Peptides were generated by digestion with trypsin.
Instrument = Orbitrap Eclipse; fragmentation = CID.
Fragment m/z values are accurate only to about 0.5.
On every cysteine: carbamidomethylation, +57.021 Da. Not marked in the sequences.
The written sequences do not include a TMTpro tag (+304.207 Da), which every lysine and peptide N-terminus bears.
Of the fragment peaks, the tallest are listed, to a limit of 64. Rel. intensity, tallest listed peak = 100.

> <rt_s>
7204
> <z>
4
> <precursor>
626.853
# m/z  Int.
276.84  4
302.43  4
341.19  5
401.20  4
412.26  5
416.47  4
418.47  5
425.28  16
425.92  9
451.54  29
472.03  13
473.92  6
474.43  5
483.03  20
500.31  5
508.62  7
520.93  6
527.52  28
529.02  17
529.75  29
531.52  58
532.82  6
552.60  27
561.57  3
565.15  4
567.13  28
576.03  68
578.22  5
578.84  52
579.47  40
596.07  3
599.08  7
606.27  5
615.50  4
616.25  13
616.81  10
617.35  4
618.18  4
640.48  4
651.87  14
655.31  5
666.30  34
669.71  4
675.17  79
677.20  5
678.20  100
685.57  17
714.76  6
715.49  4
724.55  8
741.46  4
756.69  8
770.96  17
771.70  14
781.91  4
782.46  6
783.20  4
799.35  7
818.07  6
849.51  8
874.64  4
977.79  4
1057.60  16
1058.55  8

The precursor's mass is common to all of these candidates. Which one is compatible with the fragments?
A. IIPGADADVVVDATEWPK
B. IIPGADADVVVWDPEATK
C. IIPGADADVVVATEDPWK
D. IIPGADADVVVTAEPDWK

IIPGADADVVVWDPEATK, listed as B. Per candidate, the matched b and y ions number 12 for A, 16 for B, 13 for C and 13 for D.

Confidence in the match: 0.99
Peaks accounted for:
  451.54 y1
  552.60 y2
  849.51 y5
  425.28 y5++
  483.03 y6++
  576.03 y7++
  675.17 y9++
  724.55 y10++
  418.47 b1
  531.52 b2
  685.57 b4
  756.69 b5
  472.03 b7++
  1057.60 b8
  578.84 b9++
  678.20 b11++
  770.96 b12++
  1058.55 b8 isotope